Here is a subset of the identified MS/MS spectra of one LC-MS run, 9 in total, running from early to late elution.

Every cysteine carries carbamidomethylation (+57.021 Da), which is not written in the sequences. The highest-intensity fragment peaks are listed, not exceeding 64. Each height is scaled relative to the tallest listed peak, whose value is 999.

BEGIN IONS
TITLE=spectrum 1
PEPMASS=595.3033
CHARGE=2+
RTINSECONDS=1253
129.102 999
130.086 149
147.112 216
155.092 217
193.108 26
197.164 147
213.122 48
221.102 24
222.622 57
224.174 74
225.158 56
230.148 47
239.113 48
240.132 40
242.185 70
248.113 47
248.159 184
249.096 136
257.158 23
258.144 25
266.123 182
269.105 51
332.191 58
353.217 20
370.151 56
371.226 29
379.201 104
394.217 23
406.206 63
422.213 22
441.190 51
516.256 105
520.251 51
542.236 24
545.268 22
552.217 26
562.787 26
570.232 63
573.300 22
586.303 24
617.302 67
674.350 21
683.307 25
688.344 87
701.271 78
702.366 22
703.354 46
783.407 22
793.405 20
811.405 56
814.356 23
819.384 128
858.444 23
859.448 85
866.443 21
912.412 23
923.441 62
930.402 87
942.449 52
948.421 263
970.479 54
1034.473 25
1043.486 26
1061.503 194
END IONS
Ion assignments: y1 at 147.112 | y2 at 248.159 | y3 at 379.201 | y4 at 516.256 | y5 at 617.302 | y6 at 688.344 | y7 at 819.384 | y8 at 948.421 | y9 at 1061.503 | b2 at 242.185 | b3 at 371.226 | b5 at 573.300 | b6 at 674.350 | b7 at 811.405 | b7++ at 406.206 | b8 at 942.449 | b9 at 1043.486 | y1-H2O at 129.102 | y1-NH3 at 130.086 | y2-H2O at 230.148 | y8-H2O at 930.402 | b2-H2O at 224.174 | b2-NH3 at 225.158 | b3-H2O at 353.217 | b7-H2O at 793.405 | precursor-H2O++ at 586.303 | internal TH-H2O at 221.102 | internal TH at 239.113 | internal HM at 269.105 | internal THM at 370.151 | internal MATH at 441.190
Best hit: KLEMATHMTK
Estimated probability: 99%
Alternative assignments: -
Theoretical neutral mass: 1188.5995 Da; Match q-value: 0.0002

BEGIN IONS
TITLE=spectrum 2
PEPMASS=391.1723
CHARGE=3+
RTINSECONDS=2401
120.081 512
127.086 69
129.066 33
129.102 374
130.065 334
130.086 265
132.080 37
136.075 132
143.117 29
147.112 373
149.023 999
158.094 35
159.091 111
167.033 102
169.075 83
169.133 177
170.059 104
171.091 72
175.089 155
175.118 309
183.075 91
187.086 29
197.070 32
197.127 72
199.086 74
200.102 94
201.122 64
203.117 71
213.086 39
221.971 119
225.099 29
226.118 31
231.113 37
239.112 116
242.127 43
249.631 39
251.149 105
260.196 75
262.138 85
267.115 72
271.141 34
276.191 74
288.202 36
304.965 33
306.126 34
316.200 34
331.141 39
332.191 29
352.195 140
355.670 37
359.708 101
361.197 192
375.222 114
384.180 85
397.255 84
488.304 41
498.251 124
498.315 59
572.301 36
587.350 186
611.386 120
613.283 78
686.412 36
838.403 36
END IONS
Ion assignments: y1 at 175.118 | y2 at 361.197 | y3 at 498.251 | y3++ at 249.631 | y4 at 613.283 | y5++ at 355.670 | y6++ at 384.180 | y1-NH3 at 158.094 | a2 at 306.126 | imm. W at 159.091
Best hit: M[+15.9949]WAGPDHWR
Estimated probability: 90%
Alternative assignments: -
Theoretical neutral mass: 1170.5029 Da; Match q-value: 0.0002

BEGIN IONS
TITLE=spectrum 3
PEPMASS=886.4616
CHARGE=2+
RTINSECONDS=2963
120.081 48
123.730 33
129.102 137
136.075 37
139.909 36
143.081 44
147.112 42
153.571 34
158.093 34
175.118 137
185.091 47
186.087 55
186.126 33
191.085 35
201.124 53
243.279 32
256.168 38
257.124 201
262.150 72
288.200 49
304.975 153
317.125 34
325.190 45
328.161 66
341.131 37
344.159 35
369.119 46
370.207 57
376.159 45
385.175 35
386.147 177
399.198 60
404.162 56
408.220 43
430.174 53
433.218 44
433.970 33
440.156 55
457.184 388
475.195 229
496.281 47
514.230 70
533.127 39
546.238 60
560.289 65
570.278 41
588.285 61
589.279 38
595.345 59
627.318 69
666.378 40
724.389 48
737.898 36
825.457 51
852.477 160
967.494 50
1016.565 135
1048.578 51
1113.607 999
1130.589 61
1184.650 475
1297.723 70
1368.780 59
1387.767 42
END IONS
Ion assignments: y1 at 147.112 | y9 at 1016.565 | y10 at 1113.607 | y11 at 1184.650 | y12 at 1297.723 | y13 at 1368.780 | b5 at 404.162 | b6 at 475.195 | b7 at 588.285 | y1-H2O at 129.102 | b5-H2O at 386.147 | b6-H2O at 457.184 | b7-H2O at 570.278 | a2 at 191.085 | a7 at 560.289 | internal AA at 143.081 | internal GGA at 186.087 | internal SL at 201.124 | internal GGAA at 257.124 | internal MGGA at 317.125 | internal PPTSLV at 595.345
Best hit: SMGGAAIAPPTSLVEKDK
Estimated probability: 90%
Alternative assignments: -
Theoretical neutral mass: 1770.9186 Da; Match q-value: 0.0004

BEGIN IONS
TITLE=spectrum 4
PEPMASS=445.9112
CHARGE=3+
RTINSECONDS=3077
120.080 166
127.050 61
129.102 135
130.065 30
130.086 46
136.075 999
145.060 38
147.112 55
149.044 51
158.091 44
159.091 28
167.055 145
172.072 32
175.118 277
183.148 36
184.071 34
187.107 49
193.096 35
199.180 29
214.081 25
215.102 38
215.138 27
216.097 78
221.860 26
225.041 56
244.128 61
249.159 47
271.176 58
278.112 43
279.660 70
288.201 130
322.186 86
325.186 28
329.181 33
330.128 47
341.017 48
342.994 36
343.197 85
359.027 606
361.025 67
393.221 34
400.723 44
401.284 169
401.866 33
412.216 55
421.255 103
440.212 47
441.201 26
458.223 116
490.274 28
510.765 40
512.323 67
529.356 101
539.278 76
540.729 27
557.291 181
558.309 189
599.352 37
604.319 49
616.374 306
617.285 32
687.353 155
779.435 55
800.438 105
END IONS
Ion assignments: y1 at 175.118 | y2 at 288.201 | y3 at 401.284 | y5 at 616.374 | y6 at 779.435 | y10++ at 604.319 | b2 at 244.128 | b3 at 343.197 | b4 at 458.223 | b5 at 557.291 | y1-NH3 at 158.091 | y2-NH3 at 271.176 | y4-NH3 at 512.323 | y5-NH3 at 599.352 | b3-H2O at 325.186 | b4-H2O at 440.212 | b4-NH3 at 441.201 | b5-H2O at 539.278 | internal DV-CO at 187.107 | internal DV at 215.102 | internal SQ at 216.097 | internal SQI at 329.181 | internal DVD at 330.128 | imm. Y at 136.075
Best hit: KDVDVYSQILR
Estimated probability: 99%
Alternative assignments: -
Theoretical neutral mass: 1334.7194 Da; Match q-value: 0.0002

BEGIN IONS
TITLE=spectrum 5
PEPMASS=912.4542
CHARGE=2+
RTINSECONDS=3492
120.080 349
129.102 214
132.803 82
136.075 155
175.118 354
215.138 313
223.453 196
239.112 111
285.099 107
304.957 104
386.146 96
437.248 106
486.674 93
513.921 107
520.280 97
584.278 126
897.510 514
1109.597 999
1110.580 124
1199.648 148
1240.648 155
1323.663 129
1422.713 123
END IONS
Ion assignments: y1 at 175.118 | y8 at 897.510 | y10 at 1109.597 | y11 at 1240.648 | b4 at 437.248 | b5 at 584.278 | y12-CH4SO at 1323.663 | internal TH at 239.112 | internal HM[+15.9949] at 285.099 | internal THM[+15.9949] at 386.146
Best hit: VVTHM[+15.9949]MPDLPNVGLER
Estimated probability: 90%
Alternative assignments: -
Theoretical neutral mass: 1822.9070 Da; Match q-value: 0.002

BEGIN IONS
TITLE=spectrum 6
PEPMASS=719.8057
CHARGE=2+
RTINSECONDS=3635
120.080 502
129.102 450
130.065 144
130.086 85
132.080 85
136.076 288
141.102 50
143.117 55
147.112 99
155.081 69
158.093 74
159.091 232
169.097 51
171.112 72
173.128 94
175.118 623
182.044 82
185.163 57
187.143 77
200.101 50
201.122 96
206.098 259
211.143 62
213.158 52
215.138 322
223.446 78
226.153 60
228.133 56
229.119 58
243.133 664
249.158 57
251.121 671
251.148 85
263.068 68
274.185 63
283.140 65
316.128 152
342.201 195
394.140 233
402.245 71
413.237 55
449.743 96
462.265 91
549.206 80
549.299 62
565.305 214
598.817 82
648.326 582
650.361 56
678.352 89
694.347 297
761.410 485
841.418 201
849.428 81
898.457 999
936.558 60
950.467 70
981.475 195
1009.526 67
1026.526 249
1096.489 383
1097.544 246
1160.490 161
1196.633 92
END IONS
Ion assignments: y1 at 175.118 | y2 at 274.185 | y3 at 402.245 | y4 at 565.305 | y5 at 694.347 | y6 at 841.418 | y9 at 1160.490 | b3 at 394.140 | y1-NH3 at 158.093 | y8-CH4SO at 981.475 | a2 at 251.121 | imm. F at 120.080 | imm. Y at 136.076
Best hit: MFDM[+15.9949]GFEYQVR
Estimated probability: 99%
Alternative assignments: -
Theoretical neutral mass: 1437.6057 Da; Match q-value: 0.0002

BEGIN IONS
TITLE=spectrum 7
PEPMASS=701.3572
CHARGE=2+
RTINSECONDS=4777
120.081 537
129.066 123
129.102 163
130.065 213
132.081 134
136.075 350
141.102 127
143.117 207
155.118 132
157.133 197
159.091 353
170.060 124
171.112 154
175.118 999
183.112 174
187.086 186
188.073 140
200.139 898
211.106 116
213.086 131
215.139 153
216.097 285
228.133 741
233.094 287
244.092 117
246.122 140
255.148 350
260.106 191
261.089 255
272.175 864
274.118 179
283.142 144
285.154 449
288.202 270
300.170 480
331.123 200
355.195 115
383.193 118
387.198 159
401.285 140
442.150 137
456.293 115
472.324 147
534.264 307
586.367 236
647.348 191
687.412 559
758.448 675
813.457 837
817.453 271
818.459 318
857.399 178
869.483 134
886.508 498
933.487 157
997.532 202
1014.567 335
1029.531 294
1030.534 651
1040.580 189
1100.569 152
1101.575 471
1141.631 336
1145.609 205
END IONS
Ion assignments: y1 at 175.118 | y6 at 813.457 | y9 at 1040.580 | y10 at 1141.631 | b2 at 261.089 | a2 at 233.094 | imm. W at 159.091
Best hit: METGGLPLELWR
Estimated probability: 90%
Alternative assignments: -
Theoretical neutral mass: 1400.7122 Da; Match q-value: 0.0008
Another precursor seems to contribute: WLAPDGLIFPDR/2 at m/z 700.37, with b2 at 300.170 | y3 at 387.198 | y4 at 534.264 | y5 at 647.348 | y7 at 817.453 | y9 at 1029.531 | y10 at 1100.569

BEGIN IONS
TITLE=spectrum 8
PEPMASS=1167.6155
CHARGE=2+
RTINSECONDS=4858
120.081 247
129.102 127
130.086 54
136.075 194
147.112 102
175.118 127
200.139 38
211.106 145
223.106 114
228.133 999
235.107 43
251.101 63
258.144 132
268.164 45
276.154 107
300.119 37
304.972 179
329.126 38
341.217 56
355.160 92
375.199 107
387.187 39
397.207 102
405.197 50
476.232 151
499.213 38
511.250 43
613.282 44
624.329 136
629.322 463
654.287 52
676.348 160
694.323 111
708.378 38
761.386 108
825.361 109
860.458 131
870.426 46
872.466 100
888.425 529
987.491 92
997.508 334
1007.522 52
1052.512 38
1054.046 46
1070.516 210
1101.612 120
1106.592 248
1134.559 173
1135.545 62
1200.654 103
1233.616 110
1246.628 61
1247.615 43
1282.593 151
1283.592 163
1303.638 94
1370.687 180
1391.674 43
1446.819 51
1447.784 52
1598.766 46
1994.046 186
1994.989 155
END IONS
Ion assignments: y1 at 147.112 | y2 at 276.154 | y3 at 405.197 | y4 at 476.232 | y6 at 676.348 | y8 at 888.425 | y9 at 987.491 | y10 at 1134.559 | y11 at 1233.616 | y12 at 1370.687 | y18++ at 997.508 | y19++ at 1054.046 | b2 at 228.133 | b3 at 341.217 | b10 at 1101.612 | b11 at 1200.654 | b13 at 1446.819 | y1-H2O at 129.102 | y1-NH3 at 130.086 | y2-H2O at 258.144 | y3-H2O at 387.187 | y8-H2O at 870.426 | b2-NH3 at 211.106 | a2 at 200.139 | internal IPG at 268.164 | internal PDS at 300.119 | internal PGLE at 397.207 | internal PGLEN at 511.250 | internal PDSLAE at 613.282 | internal PGLENL at 624.329 | imm. F at 120.081
Best hit: VQIPGLENLHVFVPDSLAEEK
Estimated probability: 99%
Alternative assignments: -
Theoretical neutral mass: 2333.2267 Da; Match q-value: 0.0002

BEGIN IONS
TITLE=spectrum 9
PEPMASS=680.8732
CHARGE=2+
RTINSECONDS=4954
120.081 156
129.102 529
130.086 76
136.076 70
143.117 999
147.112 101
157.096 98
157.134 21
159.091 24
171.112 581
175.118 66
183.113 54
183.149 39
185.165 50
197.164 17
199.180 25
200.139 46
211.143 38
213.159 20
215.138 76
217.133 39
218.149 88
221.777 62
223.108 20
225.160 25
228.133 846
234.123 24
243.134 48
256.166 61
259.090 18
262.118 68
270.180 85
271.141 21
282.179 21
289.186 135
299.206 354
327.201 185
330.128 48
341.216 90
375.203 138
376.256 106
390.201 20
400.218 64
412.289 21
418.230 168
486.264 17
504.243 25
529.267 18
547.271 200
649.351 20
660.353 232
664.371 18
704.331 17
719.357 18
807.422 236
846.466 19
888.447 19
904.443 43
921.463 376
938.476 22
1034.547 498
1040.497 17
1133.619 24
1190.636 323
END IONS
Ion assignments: y1 at 147.112 | y2 at 218.149 | y3 at 289.186 | y4 at 418.230 | y5 at 547.271 | y6 at 660.353 | y7 at 807.422 | y8 at 921.463 | y9 at 1034.547 | y10 at 1133.619 | y11 at 1190.636 | b2 at 171.112 | b3 at 228.133 | b4 at 327.201 | y1-H2O at 129.102 | y1-NH3 at 130.086 | y4-H2O at 400.218 | y8-NH3 at 904.443 | a2 at 143.117 | a3 at 200.139 | a4 at 299.206 | internal VG at 157.096 | internal VL-CO at 185.165 | internal VL at 213.159 | internal LE-CO at 215.138 | internal NF-CO at 234.123 | internal LE at 243.134 | internal VGV at 256.166 | internal EE at 259.090 | internal NF at 262.118 | internal GVL at 270.180 | internal EEA at 330.128 | internal LNF at 375.203 | internal FLE at 390.201 | internal NFLE at 504.243 | imm. F at 120.081
Best hit: AVGVLNFLEEAAK
Estimated probability: 99%
Alternative assignments: -
Theoretical neutral mass: 1359.7398 Da; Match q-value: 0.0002

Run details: The sample material stems from Mus musculus. Experimental condition: material: male germ cells; fraction: fraction 3. The peptides come from proteins digested with trypsin. Tandem mass spectra were obtained on Q Exactive HF by means of HCD fragmentation.